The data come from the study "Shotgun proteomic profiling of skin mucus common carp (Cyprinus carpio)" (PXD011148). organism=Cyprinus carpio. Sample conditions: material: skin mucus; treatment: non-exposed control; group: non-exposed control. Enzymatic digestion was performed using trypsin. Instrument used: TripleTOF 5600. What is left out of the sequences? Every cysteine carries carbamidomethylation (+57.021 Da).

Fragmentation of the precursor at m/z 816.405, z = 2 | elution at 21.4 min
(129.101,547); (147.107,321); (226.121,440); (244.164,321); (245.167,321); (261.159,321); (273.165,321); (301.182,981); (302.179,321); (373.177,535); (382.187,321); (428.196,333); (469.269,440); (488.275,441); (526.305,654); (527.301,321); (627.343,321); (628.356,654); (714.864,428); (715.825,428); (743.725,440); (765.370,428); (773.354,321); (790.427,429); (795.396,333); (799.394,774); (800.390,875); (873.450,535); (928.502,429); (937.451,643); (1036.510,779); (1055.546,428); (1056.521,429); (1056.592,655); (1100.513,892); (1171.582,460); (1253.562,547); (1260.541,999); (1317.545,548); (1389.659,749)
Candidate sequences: {"GFSGLDGAKGDTGPAGPK": "highly likely, 90%"}
Mods: none
Calculated mass: 1630.7951 Da
Explained intensity: 22%
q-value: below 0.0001
Observed mass: 1630.795 Da
Stretches of unproven order: G1-D6, G7-K9, G10-D11, P14-A15, P17-K18
Interpreted peaks:
129.10  y1-H2O
244.16  y2
301.18  y3
469.27  y5
526.31  y6
627.34  y7
799.39  y9
1055.55  y12